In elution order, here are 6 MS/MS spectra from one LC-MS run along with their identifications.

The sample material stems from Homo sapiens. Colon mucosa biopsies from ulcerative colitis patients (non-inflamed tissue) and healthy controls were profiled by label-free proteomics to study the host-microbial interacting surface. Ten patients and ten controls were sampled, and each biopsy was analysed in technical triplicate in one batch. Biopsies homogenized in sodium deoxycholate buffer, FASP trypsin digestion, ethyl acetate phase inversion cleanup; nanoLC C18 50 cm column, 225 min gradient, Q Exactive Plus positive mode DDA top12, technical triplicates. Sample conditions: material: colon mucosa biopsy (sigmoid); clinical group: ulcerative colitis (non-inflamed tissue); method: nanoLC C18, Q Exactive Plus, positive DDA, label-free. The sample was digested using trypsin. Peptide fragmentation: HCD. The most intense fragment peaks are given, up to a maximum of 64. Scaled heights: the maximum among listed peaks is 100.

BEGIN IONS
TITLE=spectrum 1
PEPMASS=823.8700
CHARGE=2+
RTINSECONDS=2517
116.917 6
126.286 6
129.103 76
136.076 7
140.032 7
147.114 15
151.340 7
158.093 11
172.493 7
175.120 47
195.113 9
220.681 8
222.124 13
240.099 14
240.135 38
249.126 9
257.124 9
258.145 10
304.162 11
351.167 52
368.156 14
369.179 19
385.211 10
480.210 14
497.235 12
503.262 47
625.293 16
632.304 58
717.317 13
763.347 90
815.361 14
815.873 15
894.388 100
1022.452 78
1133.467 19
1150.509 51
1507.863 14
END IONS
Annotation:
mz,ion
894.388,y_7+
763.347,y_6+
1022.452,y_8+
632.304,y_5+
351.167,b_3-H2O+
1150.509,y_9+
503.262,y_4+
175.120,y_1+
240.135,b_2+
369.179,b_3+
1133.467,y_9-NH3+
625.293,b_5+
480.210,b_4-NH3+
815.361,precursor-NH3++
222.124,b_2-H2O+
497.235,b_4+
304.162,y_2+
158.093,y_1-NH3+
258.145,internal-KE
257.124,internal-QQ
What it could be:
1. [Gln->pyro-Glu]-QKEQQQMMEAQER | 0.99
Mass error: +4.0 ppm
Residues the ladder does not order: Q1-K2, A10-Q11

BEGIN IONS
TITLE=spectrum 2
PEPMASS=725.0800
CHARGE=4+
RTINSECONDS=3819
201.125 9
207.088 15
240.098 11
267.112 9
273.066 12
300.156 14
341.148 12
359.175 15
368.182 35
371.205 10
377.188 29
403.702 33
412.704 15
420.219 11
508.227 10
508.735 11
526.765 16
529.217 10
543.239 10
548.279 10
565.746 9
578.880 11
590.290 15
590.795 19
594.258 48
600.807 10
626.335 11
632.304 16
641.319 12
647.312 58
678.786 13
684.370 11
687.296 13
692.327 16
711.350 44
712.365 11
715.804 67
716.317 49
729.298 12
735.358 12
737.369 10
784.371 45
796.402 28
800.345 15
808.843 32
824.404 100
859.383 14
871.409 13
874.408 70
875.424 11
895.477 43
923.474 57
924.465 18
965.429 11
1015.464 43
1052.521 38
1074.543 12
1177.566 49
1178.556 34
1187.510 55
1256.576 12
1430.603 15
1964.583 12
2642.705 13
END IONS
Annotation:
mz,ion
824.404,b_8+
715.804,y_14++
647.312,y_6+
923.474,b_9+
1187.510,y_12+
594.258,y_12++
784.371,y_7+
1015.464,y_10+
895.477,a_9+
1052.521,b_10+
368.182,b_7-H2O++
403.702,b_8-H2O++
808.843,y_15++
377.188,b_7++
590.795,b_11++
526.765,b_10++
632.304,b_12-H2O++
800.345,y_15-NH3++
1430.603,y_14+
412.704,b_8++
590.290,y_5+
859.383,y_16++
300.156,internal-AVE
871.409,y_8+
678.786,y_13-NH3++
687.296,y_13++
641.319,b_12++
735.358,b_7-H2O+
875.424,b_16-H2O++
508.227,y_10++
565.746,y_11++
267.112,internal-HE
What it could be:
1. RHEVGSSAVEQTWGWGDGSSHGSQAER | 0.99
Mass error: +1.2 ppm
Organism: Homo sapiens
Residues the ladder does not order: R1-S7, G18-S19, S23-R27

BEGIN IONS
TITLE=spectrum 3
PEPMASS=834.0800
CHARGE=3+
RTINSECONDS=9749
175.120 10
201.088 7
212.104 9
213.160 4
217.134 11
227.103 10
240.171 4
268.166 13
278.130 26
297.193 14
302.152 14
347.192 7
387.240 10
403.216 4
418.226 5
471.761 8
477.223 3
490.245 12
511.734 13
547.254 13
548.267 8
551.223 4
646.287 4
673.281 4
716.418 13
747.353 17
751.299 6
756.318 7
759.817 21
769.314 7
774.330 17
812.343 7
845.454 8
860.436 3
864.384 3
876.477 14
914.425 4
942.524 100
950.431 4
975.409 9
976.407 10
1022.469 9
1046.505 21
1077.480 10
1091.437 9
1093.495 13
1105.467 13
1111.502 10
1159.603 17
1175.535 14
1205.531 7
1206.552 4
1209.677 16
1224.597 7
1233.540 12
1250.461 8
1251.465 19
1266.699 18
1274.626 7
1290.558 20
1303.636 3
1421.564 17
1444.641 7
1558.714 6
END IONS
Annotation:
mz,ion
942.524,y_8+
1290.558,b_11+
1266.699,y_12+
774.330,b_6+
1209.677,y_11+
268.166,internal-PGI
1105.467,b_9+
716.418,y_6+
490.245,y_4+
1233.540,b_10+
175.120,y_1+
212.104,internal-GPG
845.454,y_7+
471.761,y_8++
756.318,b_6-H2O+
1444.641,b_13+
673.281,b_5+
403.216,y_3+
What it could be:
1. EREEETPAYQGPGIPELLSPMR isolated at M+1 | 0.90
Organism: Homo sapiens
Residues the ladder does not order: E1-E5, P7-Y9, P12-G13, P20-M21

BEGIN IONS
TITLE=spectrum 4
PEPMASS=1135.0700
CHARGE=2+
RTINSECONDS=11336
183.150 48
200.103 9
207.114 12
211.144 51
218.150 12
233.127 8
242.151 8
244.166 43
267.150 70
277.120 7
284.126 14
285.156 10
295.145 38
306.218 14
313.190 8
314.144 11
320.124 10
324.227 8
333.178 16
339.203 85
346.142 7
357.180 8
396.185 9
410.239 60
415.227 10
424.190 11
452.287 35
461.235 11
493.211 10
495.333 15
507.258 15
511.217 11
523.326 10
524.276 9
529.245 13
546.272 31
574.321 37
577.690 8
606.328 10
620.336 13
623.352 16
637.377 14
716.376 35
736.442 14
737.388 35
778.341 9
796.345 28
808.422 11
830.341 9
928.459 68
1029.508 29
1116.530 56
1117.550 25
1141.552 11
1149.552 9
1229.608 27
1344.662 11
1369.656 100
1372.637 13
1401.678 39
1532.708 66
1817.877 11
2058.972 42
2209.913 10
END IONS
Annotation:
mz,ion
1369.656,y_12+
339.203,internal-PLQ
1532.708,y_13+
410.239,internal-PLQA
211.144,b_2+
183.150,a_2+
574.321,y_5+
452.287,b_4+
737.388,y_6+
1029.508,y_18++
623.352,internal-PLQANV
333.178,y_3+
495.333,a_5+
306.218,b_3-H2O+
637.377,b_6+
736.442,b_7+
620.336,b_6-NH3+
218.150,y_2+
314.144,internal-QAN
461.235,y_4+
808.422,y_7+
1141.552,y_10+
493.211,internal-YPMT
285.156,internal-ANV
523.326,b_5+
313.190,internal-LQA
324.227,b_3+
357.180,internal-IQD
What it could be:
1. LPLQANVYPMTTMAYIQDAK isolated at M+1 | 0.90
Organism: Homo sapiens
Residues the ladder does not order: L1-P2, P9-M10, T11-M13, A19-K20

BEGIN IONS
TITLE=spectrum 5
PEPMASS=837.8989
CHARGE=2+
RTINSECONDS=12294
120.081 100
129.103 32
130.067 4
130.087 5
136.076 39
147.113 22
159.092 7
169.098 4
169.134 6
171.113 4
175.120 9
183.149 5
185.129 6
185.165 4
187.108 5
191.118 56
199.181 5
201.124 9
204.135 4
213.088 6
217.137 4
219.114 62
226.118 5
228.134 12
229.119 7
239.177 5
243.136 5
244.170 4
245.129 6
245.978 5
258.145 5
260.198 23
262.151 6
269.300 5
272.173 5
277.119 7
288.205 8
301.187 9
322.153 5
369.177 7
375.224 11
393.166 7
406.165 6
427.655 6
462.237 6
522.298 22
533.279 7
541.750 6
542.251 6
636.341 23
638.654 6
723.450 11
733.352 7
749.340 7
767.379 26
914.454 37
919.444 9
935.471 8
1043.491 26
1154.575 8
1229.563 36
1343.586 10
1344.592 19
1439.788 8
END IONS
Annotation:
mz,ion
120.081,imm(F)
219.114,b_2+
191.118,a_2+
914.454,y_7+
1229.563,y_10+
129.103,y_1-H2O+
767.379,y_6+
1043.491,y_8+
636.341,y_5+
260.198,y_2+
147.113,y_1+
522.298,y_4+
228.134,internal-LN
375.224,y_3+
1343.586,y_11+
201.124,internal-DL-CO
229.119,internal-DL
277.119,internal-EF
406.165,internal-EEF
185.129,internal-AL
130.087,y_1-NH3+
What it could be:
1. FALNGEEFMNFDLK | 0.99
Mass error: +4.4 ppm
Organism: Homo sapiens
Residues the ladder does not order: F1-A2, G5-E6

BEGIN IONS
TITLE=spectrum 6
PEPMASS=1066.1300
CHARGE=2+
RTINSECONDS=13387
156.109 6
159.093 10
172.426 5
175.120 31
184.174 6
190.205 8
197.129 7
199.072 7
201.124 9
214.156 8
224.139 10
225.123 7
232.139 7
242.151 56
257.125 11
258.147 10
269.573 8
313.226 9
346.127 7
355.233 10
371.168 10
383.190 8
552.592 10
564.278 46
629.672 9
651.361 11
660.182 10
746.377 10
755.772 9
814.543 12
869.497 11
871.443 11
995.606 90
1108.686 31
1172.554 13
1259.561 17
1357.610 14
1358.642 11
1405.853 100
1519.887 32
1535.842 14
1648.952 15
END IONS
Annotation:
mz,ion
1405.853,y_13+
995.606,y_9+
242.151,b_2+
1519.887,y_14+
175.120,y_1+
1108.686,y_10+
257.125,internal-QQ
355.233,b_3+
371.168,internal-QQN
224.139,b_2-H2O+
201.124,internal-SL
214.156,a_2+
232.139,y_2+
225.123,b_2-NH3+
What it could be:
1. QIIQQNPSLLPALLQQIGR isolated at M+1 | 0.85
Organism: Homo sapiens
Residues the ladder does not order: Q1-I2, P7-L9, P11-I17